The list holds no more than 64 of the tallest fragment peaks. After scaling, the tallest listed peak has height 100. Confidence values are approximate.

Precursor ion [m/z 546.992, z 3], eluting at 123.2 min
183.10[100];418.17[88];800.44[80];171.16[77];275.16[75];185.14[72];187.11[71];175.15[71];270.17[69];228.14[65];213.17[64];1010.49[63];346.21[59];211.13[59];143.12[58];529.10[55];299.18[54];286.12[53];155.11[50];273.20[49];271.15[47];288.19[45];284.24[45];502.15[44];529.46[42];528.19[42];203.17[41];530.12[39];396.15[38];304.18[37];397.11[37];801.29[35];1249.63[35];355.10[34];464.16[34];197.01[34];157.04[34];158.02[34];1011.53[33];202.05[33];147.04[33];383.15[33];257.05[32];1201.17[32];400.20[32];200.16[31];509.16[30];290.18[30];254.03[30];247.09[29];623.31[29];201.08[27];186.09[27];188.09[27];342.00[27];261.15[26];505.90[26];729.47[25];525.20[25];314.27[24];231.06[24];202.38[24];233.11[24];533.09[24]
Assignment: LGIVMDPIANINIKK (secure)
Molecular formula: C74H131N19O20S
Protein's organism: Escherichia coli
Residues whose order the peaks leave open: L1-G2, M5-D6, P7-I8, N10-I11, N12-I13
Annotation:
143.12  a2
147.04  y1
171.16  b2
275.16  y2
284.24  b3
383.15  b4
502.15  y4
505.90  y9++
729.47  y6
800.44  y7
801.29  y7 iso1
1010.49  y9
1011.53  y9 iso1

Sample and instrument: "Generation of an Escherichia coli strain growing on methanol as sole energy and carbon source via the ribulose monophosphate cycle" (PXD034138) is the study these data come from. Organism: Escherichia coli. Sample details: material: cells. For digestion, trypsin was used. Instrument: Orbitrap Fusion Lumos. Fragment tolerance: 0.5 m/z.